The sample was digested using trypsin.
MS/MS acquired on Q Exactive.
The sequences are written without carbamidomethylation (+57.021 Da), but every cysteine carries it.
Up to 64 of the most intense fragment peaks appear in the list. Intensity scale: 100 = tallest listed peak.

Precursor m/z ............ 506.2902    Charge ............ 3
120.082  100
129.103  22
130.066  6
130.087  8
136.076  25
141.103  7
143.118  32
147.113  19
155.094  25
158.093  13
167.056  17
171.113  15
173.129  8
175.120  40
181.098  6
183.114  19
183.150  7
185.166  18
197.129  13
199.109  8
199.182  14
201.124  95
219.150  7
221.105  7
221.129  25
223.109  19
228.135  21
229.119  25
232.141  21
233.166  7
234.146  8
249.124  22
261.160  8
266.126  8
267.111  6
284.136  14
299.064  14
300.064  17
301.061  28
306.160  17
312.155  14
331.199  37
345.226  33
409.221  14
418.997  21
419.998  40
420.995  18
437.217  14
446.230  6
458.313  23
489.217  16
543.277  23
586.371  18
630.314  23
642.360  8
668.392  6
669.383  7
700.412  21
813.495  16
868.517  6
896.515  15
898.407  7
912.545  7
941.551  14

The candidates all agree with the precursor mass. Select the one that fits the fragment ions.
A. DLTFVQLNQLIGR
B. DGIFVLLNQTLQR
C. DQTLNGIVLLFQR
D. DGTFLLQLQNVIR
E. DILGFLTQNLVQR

Final answer: A, DLTFVQLNQLIGR.

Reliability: 99%
Explained peaks: 120.082 (F immonium) | 158.093 (y1-NH3+) | 175.120 (y1+) | 201.124 (a2+) | 229.119 (b2+) | 232.141 (y2+) | 312.155 (b3-H2O+) | 345.226 (y3+) | 458.313 (y4+) | 586.371 (y5+) | 700.412 (y6+) | 813.495 (y7+) | 941.551 (y8+)